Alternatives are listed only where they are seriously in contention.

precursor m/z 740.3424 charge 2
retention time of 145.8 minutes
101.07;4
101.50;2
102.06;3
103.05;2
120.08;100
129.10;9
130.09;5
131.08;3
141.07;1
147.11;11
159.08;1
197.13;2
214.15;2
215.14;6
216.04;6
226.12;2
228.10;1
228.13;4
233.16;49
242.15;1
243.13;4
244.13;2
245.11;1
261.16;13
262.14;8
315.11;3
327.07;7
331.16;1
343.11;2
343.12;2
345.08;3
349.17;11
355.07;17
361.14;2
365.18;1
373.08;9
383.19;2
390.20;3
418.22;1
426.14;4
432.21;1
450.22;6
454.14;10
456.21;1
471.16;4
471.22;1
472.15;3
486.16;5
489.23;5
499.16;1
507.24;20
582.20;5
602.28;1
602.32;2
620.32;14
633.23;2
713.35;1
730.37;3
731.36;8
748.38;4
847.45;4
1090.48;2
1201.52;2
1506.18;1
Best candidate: FLEY[Phospho]VQLGTSDK
Chance of being right: 99%
Formula: C64H99N14O24P
Error: +0.6 ppm
Protein: SH3 and multiple ankyrin repeat domains protein 1 (Shank1, D3YZU1)
Residues: 183-194
Observed mass: 1478.670 Da
Order taken from the database: F1-L2
What each peak is: imm F 120.08; a2 233.16; y5 507.24; int(EY[Phospho]-H2O) 355.07; y6 620.32; b2 261.16; y1 147.11; y3 349.17; int(EY[Phospho]V-H2O) 454.14; y1-H2O 129.10; int(EY[Phospho]) 373.08; y2 262.14; y7-NH3 731.36; y4 450.22; imm Y(ph) 216.04; int(LE-CO) 215.14; int(LEY[Phospho]) 486.16; y1-NH3 130.09; y5-H2O 489.23; int(LE) 243.13; int(VQ) 228.13; int(Y[Phospho]VQ) 471.16; imm Q 101.07; y8 847.45; y7 748.38; int(EY[Phospho]-CO) 345.08; imm E 102.06; int(EY[Phospho]V) 472.15; b3 390.20; int(GT-CO) 131.08; y7-H2O 730.37; int(Y[Phospho]V-CO) 315.11; b10-NH3 1201.52; y2-H2O 244.13; y9 1090.48; int(Y[Phospho]V) 343.11; y6-H2O 602.32; int(QL-CO) 214.15; b4 633.23; int(GTSD) 361.14; int(QL) 242.15; y4-H2O 432.21; int(GT) 159.08; y2-NH3 245.11; int(GT-H2O) 141.07; y3-H2O 331.16

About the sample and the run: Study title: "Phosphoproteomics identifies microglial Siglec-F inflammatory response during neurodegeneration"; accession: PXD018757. The analysed material came from Mus musculus. For digestion, trypsin was used. The experiment used HCD for fragmentation.